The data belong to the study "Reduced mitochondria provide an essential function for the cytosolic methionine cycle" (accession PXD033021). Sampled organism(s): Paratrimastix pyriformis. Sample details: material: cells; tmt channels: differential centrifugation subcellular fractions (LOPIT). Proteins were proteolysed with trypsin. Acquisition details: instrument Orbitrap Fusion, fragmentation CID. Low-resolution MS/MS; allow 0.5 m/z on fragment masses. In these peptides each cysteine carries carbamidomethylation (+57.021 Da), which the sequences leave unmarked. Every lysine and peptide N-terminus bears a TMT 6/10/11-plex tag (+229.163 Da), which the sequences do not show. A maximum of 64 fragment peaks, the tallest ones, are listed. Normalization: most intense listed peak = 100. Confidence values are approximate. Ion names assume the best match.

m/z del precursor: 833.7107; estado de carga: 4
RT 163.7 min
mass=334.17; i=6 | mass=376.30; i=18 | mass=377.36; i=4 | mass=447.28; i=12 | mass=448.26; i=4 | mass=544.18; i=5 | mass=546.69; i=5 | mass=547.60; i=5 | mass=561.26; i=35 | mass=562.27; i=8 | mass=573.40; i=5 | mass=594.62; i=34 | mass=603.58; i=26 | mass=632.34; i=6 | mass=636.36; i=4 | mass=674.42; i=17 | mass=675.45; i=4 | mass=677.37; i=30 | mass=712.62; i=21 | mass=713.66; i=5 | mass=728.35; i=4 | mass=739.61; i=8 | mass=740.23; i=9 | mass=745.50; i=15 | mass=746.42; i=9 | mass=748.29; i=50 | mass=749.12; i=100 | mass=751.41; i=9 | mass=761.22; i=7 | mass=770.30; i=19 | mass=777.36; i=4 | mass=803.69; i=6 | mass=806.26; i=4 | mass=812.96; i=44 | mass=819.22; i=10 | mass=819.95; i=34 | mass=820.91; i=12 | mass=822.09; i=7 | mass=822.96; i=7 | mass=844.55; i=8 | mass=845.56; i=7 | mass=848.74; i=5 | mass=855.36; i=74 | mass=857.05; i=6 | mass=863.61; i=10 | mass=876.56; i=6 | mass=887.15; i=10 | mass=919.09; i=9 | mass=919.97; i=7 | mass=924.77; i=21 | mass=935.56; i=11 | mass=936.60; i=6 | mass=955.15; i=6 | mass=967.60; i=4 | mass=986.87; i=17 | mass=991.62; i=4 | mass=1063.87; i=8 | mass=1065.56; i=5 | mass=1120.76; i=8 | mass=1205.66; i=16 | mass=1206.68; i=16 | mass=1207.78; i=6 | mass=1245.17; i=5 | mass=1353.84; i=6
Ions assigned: 376.30 (y1) | 377.36 (y1 isotope) | 447.28 (y2) | 448.26 (y2 isotope) | 561.26 (y3) | 562.27 (y3 isotope) | 573.40 (b3) | 603.58 (b9^2+) | 674.42 (y4) | 675.45 (y4 isotope) | 712.62 (b11^2+) | 745.50 (y5) | 746.42 (y5 isotope) | 748.29 (y12^2+) | 777.36 (b5) | 812.96 (y13^2+) | 844.55 (y6) | 855.36 (b14^2+) | 876.56 (b6) | 919.09 (b15^2+) | 955.15 (y16^2+) | 967.60 (b16^2+) | 991.62 (b7) | 1120.76 (y19^2+) | 1205.66 (b9)
Ranking:
- MLVGM[Oxidation]VDTIFADVAQPNQAQIVAINAK: low
- M[Oxidation]LVGMVDTIFADVAQPNQAQIVAINAK: low
From protein: rRNA 2'-O-methyltransferase fibrillarin (PAPYR_3237, A0ABQ8UQ75)
Location: 215-241
Species: Paratrimastix pyriformis
Measured neutral mass: 3330.814 Da